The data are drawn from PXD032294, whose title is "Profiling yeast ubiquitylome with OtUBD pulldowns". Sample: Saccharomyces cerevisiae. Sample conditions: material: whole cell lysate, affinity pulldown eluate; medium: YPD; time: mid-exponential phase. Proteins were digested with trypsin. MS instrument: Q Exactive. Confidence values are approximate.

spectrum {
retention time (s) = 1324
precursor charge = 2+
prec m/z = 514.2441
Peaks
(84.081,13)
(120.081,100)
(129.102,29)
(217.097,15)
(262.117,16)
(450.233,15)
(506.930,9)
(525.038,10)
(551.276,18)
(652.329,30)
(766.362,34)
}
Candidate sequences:
1) FNNTTTSSR (almost certain, 99%)
Mods: none
Elemental formula: C41H66N14O17
Intensity explained: 74%
Protein: Protein MGA2 (MGA2, P40578)
Residues: 348-356
Protein's organism: Saccharomyces cerevisiae
Observed mass: 1026.474 Da
Order not shown by the fragments: F1-N2, T6-R9
Peak labels:
m/z 120.08: imm F
m/z 262.12: b(2)
m/z 450.23: y(4)
m/z 551.28: y(5)
m/z 652.33: y(6)
m/z 766.36: y(7)